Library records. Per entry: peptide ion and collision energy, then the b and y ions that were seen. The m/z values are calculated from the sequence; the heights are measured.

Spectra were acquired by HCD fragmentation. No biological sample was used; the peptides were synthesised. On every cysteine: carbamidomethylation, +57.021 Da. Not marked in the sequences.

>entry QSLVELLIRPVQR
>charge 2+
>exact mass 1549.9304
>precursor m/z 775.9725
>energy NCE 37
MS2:
m/z 175.119 I 1.000 = y1+
m/z 216.098 I 0.440 = b2+
m/z 303.178 I 0.061 = y2+
m/z 329.182 I 0.591 = b3+
m/z 428.250 I 0.148 = b4+
m/z 441.288 I 0.051 = y7++
m/z 497.830 I 0.591 = y8++
m/z 499.299 I 0.723 = y4+
m/z 557.293 I 0.064 = b5+
m/z 562.351 I 0.115 = y9++
m/z 611.885 I 0.099 = y10++
m/z 655.400 I 0.124 = y5+
m/z 668.427 I 0.166 = y11++
m/z 670.377 I 0.056 = b6+
m/z 711.943 I 0.196 = y12++
m/z 768.484 I 0.099 = y6+
m/z 881.568 I 0.116 = y7+
m/z 994.652 I 0.095 = y8+
m/z 1052.646 I 0.191 = b9+
m/z 1123.695 I 0.167 = y9+
m/z 1222.763 I 0.092 = y10+
m/z 1248.767 I 0.067 = b11+
m/z 1376.826 I 0.177 = b12+
m/z 1422.879 I 0.046 = y12+

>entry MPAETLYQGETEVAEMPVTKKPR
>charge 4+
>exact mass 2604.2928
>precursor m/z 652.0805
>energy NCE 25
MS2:
m/z 462.259 I 0.073 = y12+++
m/z 495.941 I 0.287 = y13+++
m/z 543.310 I 0.307 = y9++
m/z 578.829 I 1.000 = y10++
m/z 628.363 I 0.869 = y11++
m/z 643.312 I 0.558 = b6+
m/z 692.884 I 0.502 = y12++
m/z 743.408 I 0.688 = y13++
m/z 806.375 I 0.311 = b7+
m/z 807.930 I 0.097 = y14++
m/z 825.531 I 0.181 = y7+
m/z 836.440 I 0.917 = y15++
m/z 934.434 I 0.175 = b8+
m/z 991.455 I 0.152 = b9+
m/z 1120.498 I 0.175 = b10+
m/z 1350.588 I 0.117 = b12+

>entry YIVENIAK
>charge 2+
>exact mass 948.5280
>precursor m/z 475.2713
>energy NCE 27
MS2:
m/z 147.113 I 0.034 = y1+
m/z 218.150 I 0.042 = y2+
m/z 277.155 I 0.202 = b2+
m/z 331.234 I 0.018 = y3+
m/z 337.198 I 0.020 = y6++
m/z 376.223 I 0.014 = b3+
m/z 393.740 I 0.013 = y7++
m/z 445.277 I 0.061 = y4+
m/z 574.320 I 0.149 = y5+
m/z 619.309 I 0.007 = b5+
m/z 673.388 I 1.000 = y6+
m/z 732.393 I 0.005 = b6+
m/z 786.472 I 0.117 = y7+

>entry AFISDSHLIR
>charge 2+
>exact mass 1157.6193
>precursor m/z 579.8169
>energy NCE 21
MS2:
m/z 175.119 I 0.161 = y1+
m/z 219.113 I 0.499 = b2+
m/z 288.203 I 0.081 = y2+
m/z 332.197 I 0.274 = b3+
m/z 401.287 I 0.071 = y3+
m/z 414.222 I 0.217 = y7++
m/z 419.229 I 0.095 = b4+
m/z 470.764 I 0.917 = y8++
m/z 534.256 I 0.056 = b5+
m/z 538.346 I 0.086 = y4+
m/z 544.298 I 0.245 = y9++
m/z 625.378 I 0.198 = y5+
m/z 740.405 I 0.212 = y6+
m/z 758.347 I 0.029 = b7+
m/z 827.437 I 1.000 = y7+
m/z 871.431 I 0.072 = b8+
m/z 940.521 I 0.553 = y8+
m/z 984.515 I 0.143 = b9+

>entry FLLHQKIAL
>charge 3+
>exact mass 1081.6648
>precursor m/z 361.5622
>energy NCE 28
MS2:
m/z 132.102 I 0.323 = y1+
m/z 203.139 I 0.309 = y2+
m/z 256.155 I 0.020 = b4++
m/z 261.160 I 0.118 = b2+
m/z 316.223 I 0.018 = y3+
m/z 355.221 I 1.000 = y6++
m/z 384.232 I 0.017 = b6++
m/z 411.763 I 0.477 = y7++
m/z 444.318 I 0.104 = y4+
m/z 468.305 I 0.262 = y8++
m/z 511.303 I 0.019 = b4+
m/z 572.377 I 0.186 = y5+
m/z 639.361 I 0.035 = b5+
m/z 709.436 I 0.235 = y6+
m/z 767.456 I 0.014 = b6+
m/z 822.520 I 0.038 = y7+

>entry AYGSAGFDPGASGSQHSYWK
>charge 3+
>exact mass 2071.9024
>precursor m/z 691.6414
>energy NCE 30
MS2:
m/z 147.113 I 0.118 = y1+
m/z 235.108 I 0.301 = b2+
m/z 292.129 I 0.114 = b3+
m/z 333.192 I 0.086 = y2+
m/z 379.161 I 0.046 = b4+
m/z 424.706 I 0.012 = y6++
m/z 450.198 I 0.020 = b5+
m/z 496.255 I 0.044 = y3+
m/z 496.733 I 0.020 = y8++
m/z 507.220 I 0.019 = b6+
m/z 540.249 I 0.037 = y9++
m/z 575.767 I 0.029 = y10++
m/z 583.287 I 0.080 = y4+
m/z 604.278 I 0.035 = y11++
m/z 652.805 I 1.000 = y12++
m/z 710.318 I 0.138 = y13++
m/z 720.346 I 0.060 = y5+
m/z 783.852 I 0.047 = y14++
m/z 812.363 I 0.158 = y15++
m/z 847.882 I 0.091 = y16++
m/z 891.398 I 0.053 = y17++
m/z 919.908 I 0.164 = y18++
m/z 935.437 I 0.040 = y7+
m/z 992.458 I 0.087 = y8+
m/z 994.427 I 0.017 = b11+
m/z 1079.490 I 0.173 = y9+
m/z 1150.528 I 0.035 = y10+
m/z 1207.549 I 0.054 = y11+
m/z 1304.602 I 0.316 = y12+
m/z 1419.629 I 0.031 = y13+

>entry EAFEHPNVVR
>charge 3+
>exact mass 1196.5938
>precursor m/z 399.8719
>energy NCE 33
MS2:
m/z 175.119 I 0.162 = y1+
m/z 201.087 I 0.007 = b2+
m/z 274.187 I 0.058 = y2+
m/z 292.679 I 0.102 = y5++
m/z 361.209 I 0.173 = y6++
m/z 373.256 I 0.055 = y3+
m/z 425.730 I 0.050 = y7++
m/z 487.299 I 0.119 = y4+
m/z 499.264 I 0.062 = y8++
m/z 534.783 I 0.016 = y9++
m/z 584.352 I 1.000 = y5+
m/z 721.410 I 0.079 = y6+
m/z 850.453 I 0.018 = y7+

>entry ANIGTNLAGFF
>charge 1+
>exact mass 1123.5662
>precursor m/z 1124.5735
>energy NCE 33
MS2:
m/z 166.086 I 0.088 = y1+
m/z 186.087 I 1.000 = b2+
m/z 299.171 I 0.857 = b3+
m/z 313.155 I 0.332 = y2+
m/z 356.193 I 0.488 = b4+
m/z 370.176 I 0.036 = y3+
m/z 457.241 I 0.608 = b5+
m/z 571.283 I 0.344 = b6+
m/z 668.340 I 0.033 = y6+
m/z 684.367 I 0.522 = b7+
m/z 755.405 I 0.077 = b8+
m/z 769.388 I 0.022 = y7+
m/z 812.426 I 0.046 = b9+
m/z 959.495 I 0.015 = b10+

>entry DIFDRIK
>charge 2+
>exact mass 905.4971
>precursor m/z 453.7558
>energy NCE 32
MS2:
m/z 147.113 I 0.072 = y1+
m/z 229.118 I 0.156 = b2+
m/z 260.197 I 0.016 = y2+
m/z 339.700 I 0.244 = y5++
m/z 376.187 I 0.008 = b3+
m/z 396.242 I 0.104 = y6++
m/z 416.298 I 0.133 = y3+
m/z 531.325 I 0.200 = y4+
m/z 647.315 I 0.056 = b5+
m/z 678.393 I 1.000 = y5+
m/z 760.399 I 0.016 = b6+

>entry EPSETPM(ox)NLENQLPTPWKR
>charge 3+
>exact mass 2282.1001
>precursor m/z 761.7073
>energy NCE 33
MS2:
m/z 175.119 I 0.227 = y1+
m/z 227.103 I 0.033 = b2+
m/z 392.727 I 0.050 = y6++
m/z 443.177 I 0.031 = b4+
m/z 586.346 I 0.173 = y4+
m/z 784.446 I 1.000 = y6+
m/z 870.448 I 0.243 = y14++
m/z 897.531 I 0.148 = y7+
m/z 920.972 I 0.047 = y15++
m/z 985.494 I 0.140 = y16++
m/z 1025.589 I 0.046 = y8+
m/z 1139.632 I 0.136 = y9+
m/z 1268.675 I 0.092 = y10+
m/z 1495.802 I 0.043 = y12+

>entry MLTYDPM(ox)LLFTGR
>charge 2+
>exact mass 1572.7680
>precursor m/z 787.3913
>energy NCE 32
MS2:
m/z 175.119 I 0.301 = y1+
m/z 232.140 I 0.089 = y2+
m/z 245.132 I 0.319 = b2+
m/z 333.188 I 0.153 = y3+
m/z 346.180 I 0.115 = b3+
m/z 475.760 I 0.340 = y8++
m/z 480.257 I 0.207 = y4+
m/z 593.341 I 0.132 = y5+
m/z 706.425 I 0.123 = y6+
m/z 950.513 I 1.000 = y8+
m/z 1065.540 I 0.286 = y9+
m/z 1228.603 I 0.123 = y10+
m/z 1329.651 I 0.172 = y11+

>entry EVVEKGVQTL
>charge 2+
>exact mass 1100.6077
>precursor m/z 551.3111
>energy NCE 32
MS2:
m/z 132.102 I 0.528 = y1+
m/z 229.118 I 0.712 = b2+
m/z 233.150 I 1.000 = y2+
m/z 328.187 I 0.068 = b3+
m/z 361.208 I 0.080 = y3+
m/z 457.229 I 0.041 = b4+
m/z 642.346 I 0.118 = b6+
m/z 645.393 I 0.331 = y6+
m/z 741.414 I 0.130 = b7+
m/z 774.436 I 0.432 = y7+
m/z 869.473 I 0.132 = b8+
m/z 873.504 I 0.923 = y8+
m/z 970.520 I 0.037 = b9+
m/z 972.572 I 0.031 = y9+